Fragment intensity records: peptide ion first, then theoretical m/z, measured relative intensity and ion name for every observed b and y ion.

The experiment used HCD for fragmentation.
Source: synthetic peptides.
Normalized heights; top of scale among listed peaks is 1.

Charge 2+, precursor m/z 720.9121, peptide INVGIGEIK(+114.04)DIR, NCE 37
{175.119, 0.17} [y1],
{228.134, 0.71} [b2],
{288.203, 0.74} [y2],
{327.203, 0.06} [b3],
{384.224, 0.10} [b4],
{403.230, 0.07} [y3],
{472.762, 0.02} [y7++],
{645.368, 0.11} [y4],
{758.452, 0.21} [y5],
{887.495, 0.13} [y6],
{944.516, 1.00} [y7],
{1057.600, 0.22} [y8],
{1114.621, 0.74} [y9],
{1213.690, 0.24} [y10],
{1327.733, 0.03} [y11]

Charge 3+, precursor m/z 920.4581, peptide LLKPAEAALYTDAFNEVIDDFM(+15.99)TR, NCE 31
{175.119, 0.07} [y1],
{227.175, 0.07} [b2],
{276.167, 0.10} [y2],
{355.270, 0.05} [b3],
{397.742, 0.05} [b8++],
{423.202, 0.08} [y3],
{454.284, 0.04} [b9++],
{523.360, 0.02} [b5],
{535.816, 0.02} [b10++],
{570.270, 0.28} [y4],
{571.263, 0.06} [y9++],
{586.340, 0.02} [b11++],
{643.853, 0.07} [b12++],
{652.403, 0.07} [b6],
{679.372, 0.03} [b13++],
{685.297, 0.30} [y5],
{723.440, 0.08} [b7],
{737.338, 0.09} [y12++],
{794.477, 0.26} [b8],
{800.324, 0.72} [y6],
{809.927, 0.02} [b15++],
{874.449, 0.08} [b16++],
{907.561, 0.31} [b9],
{913.408, 1.00} [y7],
{1012.477, 0.43} [y8],
{1070.625, 0.12} [b10],
{1141.519, 0.18} [y9],
{1171.672, 0.03} [b11],
{1255.562, 0.22} [y10],
{1286.699, 0.06} [b12],
{1357.736, 0.13} [b13],
{1402.631, 0.09} [y11],
{1473.668, 0.02} [y12],
{1504.805, 0.05} [b14],
{1588.695, 0.02} [y13],
{1689.742, 0.03} [y14],
{1747.890, 0.01} [b16]

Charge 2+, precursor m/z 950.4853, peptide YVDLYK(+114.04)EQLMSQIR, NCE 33
{175.119, 0.15} [y1],
{263.139, 0.21} [b2],
{288.203, 0.08} [y2],
{378.166, 0.83} [b3],
{416.262, 0.08} [y3],
{491.250, 0.13} [b4],
{503.294, 0.35} [y4],
{623.832, 0.08} [y9++],
{634.334, 0.44} [y5],
{654.313, 0.04} [b5],
{705.364, 0.08} [y10++],
{747.418, 0.34} [y6],
{761.906, 0.03} [y11++],
{819.419, 0.03} [y12++],
{875.477, 0.53} [y7],
{896.451, 0.04} [b6],
{1004.519, 1.00} [y8],
{1025.494, 0.02} [b7],
{1153.552, 0.02} [b8],
{1246.657, 0.72} [y9],
{1266.636, 0.01} [b9],
{1409.721, 0.47} [y10],
{1522.805, 0.08} [y11],
{1637.832, 0.16} [y12]